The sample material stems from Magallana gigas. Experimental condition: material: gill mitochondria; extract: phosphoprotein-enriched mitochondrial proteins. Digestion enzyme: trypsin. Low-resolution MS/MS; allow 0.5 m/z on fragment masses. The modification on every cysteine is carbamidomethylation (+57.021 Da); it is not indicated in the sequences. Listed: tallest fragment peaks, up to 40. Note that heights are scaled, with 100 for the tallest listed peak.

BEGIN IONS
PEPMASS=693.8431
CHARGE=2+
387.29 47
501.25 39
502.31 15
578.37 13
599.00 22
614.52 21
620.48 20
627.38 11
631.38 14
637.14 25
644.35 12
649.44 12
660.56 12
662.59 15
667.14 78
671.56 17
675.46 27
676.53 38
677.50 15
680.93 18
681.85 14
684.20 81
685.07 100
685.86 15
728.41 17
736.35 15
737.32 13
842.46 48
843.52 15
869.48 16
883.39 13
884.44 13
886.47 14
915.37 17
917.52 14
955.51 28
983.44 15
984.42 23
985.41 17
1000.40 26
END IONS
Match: CASLLNNLNPDR, high, 99%
PTMs: only the fixed ones; Chemical formula: C56H95N19O20S; Explained intensity: 41%; Bonds covered: 6 of 11
Fragment assignments:
- y3, 387.29
- y4, 501.25
- y4 isotope, 502.31
- y10++, 578.37
- a6, 631.38
- p-H2O++, 685.07
- y6, 728.41
- y7, 842.46
- y7 isotope, 843.52
- b8-NH3, 869.48
- b8, 886.47
- y8, 955.51
- b9-NH3, 983.44
- b9, 1000.40